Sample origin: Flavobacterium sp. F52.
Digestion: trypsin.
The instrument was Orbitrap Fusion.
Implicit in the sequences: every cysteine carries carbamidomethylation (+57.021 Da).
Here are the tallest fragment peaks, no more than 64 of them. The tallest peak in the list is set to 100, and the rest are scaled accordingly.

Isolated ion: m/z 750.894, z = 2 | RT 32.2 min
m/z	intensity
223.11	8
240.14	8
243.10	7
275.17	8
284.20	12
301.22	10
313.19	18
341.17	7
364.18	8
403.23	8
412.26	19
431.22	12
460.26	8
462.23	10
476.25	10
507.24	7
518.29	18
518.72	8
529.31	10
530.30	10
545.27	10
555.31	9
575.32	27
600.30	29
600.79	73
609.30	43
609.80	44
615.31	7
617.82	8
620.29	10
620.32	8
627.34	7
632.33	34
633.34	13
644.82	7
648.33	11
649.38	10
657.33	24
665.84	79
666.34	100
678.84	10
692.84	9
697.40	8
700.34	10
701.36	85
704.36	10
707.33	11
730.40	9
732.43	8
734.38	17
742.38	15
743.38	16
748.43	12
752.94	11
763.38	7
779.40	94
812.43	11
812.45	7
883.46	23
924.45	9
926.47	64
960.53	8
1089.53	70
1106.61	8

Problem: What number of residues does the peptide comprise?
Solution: It contains 12 residues.

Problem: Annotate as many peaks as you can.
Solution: 518.29 [y4] | 632.33 [y5] | 779.40 [y6] | 926.47 [y7] | 1089.53 [y8] | 545.27 [y8++] | 609.30 [y9++] | 665.84 [y10++] | 701.36 [y11++] | 284.20 [b3] | 412.26 [b4] | 575.32 [b5] | 615.31 [y5-NH3] | 600.30 [y9-H2O++] | 600.79 [y9-NH3++] | 657.33 [y10-NH3++] | 692.84 [y11-NH3++] | 704.36 [b6-H2O] | 742.38 [precursor-NH3++] | 313.19 [int. ALQ] | 476.25 [int. ALQY] | 609.80 [y9++ isotope]

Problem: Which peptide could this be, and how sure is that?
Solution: VALQYFFNKNEK (0.99)

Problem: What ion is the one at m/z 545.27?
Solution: At m/z 545.27 the ion is y8++, which denotes the last 8 residues (YFFNKNEK), charge 2+.

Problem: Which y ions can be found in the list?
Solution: y4, y5, y6, y7, y8, y9, y10 and y11.